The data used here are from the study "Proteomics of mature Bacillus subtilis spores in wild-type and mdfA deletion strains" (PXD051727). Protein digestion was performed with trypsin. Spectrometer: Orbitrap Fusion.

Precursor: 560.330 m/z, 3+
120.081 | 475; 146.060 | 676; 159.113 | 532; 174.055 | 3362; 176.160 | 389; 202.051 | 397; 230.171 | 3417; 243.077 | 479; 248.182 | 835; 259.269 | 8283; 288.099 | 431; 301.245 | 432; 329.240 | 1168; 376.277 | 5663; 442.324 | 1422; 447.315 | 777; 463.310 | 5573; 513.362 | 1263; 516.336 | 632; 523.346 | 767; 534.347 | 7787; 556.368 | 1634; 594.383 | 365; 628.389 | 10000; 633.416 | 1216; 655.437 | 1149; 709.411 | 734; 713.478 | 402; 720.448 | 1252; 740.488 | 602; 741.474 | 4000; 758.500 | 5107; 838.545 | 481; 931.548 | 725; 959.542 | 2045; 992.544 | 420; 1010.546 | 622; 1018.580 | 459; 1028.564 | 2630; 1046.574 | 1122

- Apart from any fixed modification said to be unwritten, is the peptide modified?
  Yes, the following: a TMT 6/10/11-plex tag on the N-terminus, dioxidation on W6 and a TMT 6/10/11-plex tag on K11.

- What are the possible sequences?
    (tmt)-VLADLW(diox)SVASK(tmt) (confidence 90%)

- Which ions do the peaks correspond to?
  y1 +K(tmt) = 376.277, y2 +S = 463.310, y3 +A = 534.347, y4 +V = 633.416, y5 +S = 720.448, b1 +(tmt)-V = 329.240, b2 +L = 442.324, b3 +A = 513.362, b4 +D = 628.389, b5 +L = 741.474, b6 +W(diox) = 959.542, b7 +S = 1046.574, y3-H2O = 516.336, b7-H2O = 1028.564, a1 = 301.245, a5 = 713.478, a6 = 931.548, a7 = 1018.580, whole tag = 230.171

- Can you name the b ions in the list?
  b1, b2, b3, b4, b5, b6 and b7.

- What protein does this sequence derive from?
  Uncharacterized protein YmfJ (ymfJ, O31768), residues 55 to 65.